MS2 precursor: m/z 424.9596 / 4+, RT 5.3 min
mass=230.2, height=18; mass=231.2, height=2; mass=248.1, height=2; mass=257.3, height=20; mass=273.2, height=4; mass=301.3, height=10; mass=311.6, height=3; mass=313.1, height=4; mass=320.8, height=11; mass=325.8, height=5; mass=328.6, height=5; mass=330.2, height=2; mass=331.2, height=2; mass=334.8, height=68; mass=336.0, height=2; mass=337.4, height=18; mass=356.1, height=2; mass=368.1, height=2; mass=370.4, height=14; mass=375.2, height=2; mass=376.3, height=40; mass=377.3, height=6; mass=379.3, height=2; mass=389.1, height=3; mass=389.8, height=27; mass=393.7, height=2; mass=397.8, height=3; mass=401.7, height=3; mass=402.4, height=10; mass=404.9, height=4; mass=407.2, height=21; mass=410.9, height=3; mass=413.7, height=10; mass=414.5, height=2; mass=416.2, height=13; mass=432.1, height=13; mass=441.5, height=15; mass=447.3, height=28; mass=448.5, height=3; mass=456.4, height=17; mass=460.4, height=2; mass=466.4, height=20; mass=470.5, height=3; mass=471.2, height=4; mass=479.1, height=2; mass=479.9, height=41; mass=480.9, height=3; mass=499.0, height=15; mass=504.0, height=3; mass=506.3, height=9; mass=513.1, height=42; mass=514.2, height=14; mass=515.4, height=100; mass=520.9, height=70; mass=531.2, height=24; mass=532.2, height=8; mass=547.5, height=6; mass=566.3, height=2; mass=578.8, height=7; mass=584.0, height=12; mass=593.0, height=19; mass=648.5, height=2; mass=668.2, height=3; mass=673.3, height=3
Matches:
1. HYTEHADGLC[+57.0215]HK[+229.1629] (90%)
Calculated monoisotopic mass: 1695.7990 Da; Mass error: +6.0 ppm; Matched intensity: 70%; Bonds covered: 9 of 11; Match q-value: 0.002; Species: Homo sapiens; Neutral mass: 1695.809 Da; Residues whose order the peaks leave open: T3-E4, D7-G8
Explained peaks: y7(2+) = 515.4, y11(3+) = 520.9, b5(2+) = 334.8, y2 or b9(2+) = 513.1, y6(2+) = 479.9, y1 = 376.3, b8-H2O(2+) = 447.3, y8(3+) or b10-H2O(3+) = 389.8, b4 = 531.2, y10(3+) = 466.4, y2(2+) or b4-H2O(2+) = 257.3, b10(2+) = 593.0, y3(2+) = 337.4, b8(2+) = 456.4, b6(2+) = 370.4, b2 = 301.3, b4 13C = 532.2, y1 13C = 377.3, a2 = 273.2, y3 = 673.3, b5 = 668.2

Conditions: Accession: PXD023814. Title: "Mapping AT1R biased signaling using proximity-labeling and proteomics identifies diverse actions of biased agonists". The material is from Homo sapiens. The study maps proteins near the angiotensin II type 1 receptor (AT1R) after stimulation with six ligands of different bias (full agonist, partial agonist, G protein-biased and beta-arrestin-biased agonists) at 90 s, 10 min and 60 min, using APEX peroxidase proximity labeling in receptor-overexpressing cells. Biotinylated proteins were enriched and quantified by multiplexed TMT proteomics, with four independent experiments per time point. Recorded for this sample: material: cells (streptavidin-enriched proximity-labeled proteins); genotype: doxycycline-inducible AT1R-APEX overexpression; extract: biotin-streptavidin enrichment; method: TMT multiplexed labeling, Orbitrap. The protease used was trypsin. Fragmentation type: CID. Fragment m/z values are accurate only to about 0.5.